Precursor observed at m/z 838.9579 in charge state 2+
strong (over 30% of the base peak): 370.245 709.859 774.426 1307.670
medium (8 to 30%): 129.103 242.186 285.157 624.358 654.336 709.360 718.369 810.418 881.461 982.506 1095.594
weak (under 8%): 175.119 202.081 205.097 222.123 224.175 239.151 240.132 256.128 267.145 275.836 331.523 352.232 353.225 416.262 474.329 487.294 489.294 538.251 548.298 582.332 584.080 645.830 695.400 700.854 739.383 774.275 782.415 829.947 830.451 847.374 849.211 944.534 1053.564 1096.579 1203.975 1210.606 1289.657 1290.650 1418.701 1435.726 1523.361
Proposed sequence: IKQPDLTAADHAAAVR (0.99)
Error: +0.4 ppm | Share of listed intensity explained: 75% | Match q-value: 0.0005 | Neutral mass: 1675.901 Da | Residues the ladder does not order: A13-V15
Explained peaks:
175.119 → y1
416.262 → y4
487.294 → y5
624.358 → y6
739.383 → y7
810.418 → y8
881.461 → y9
982.506 → y10
1095.594 → y11
548.298 → y11(2+)
1210.606 → y12
1307.670 → y13
654.336 → y13(2+)
1435.726 → y14
718.369 → y14(2+)
782.415 → y15(2+)
242.186 → b2
370.245 → b3
582.332 → b5
695.400 → b6
1053.564 → b10
1289.657 → y13-H2O
1290.650 → y13-NH3
645.830 → y13-NH3(2+)
1418.701 → y14-NH3
709.360 → y14-H2O(2+)
709.859 → y14-NH3(2+)
224.175 → b2-H2O
352.232 → b3-H2O
829.947 → precursor-H2O(2+)
830.451 → precursor-NH3(2+)

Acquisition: Conditions of this sample: organism: unclassified Chromatiaceae bacterium; strain: isolate SS13; material: cells. Enzyme used for proteolysis: trypsin. Instrument of acquisition: Q Exactive HF.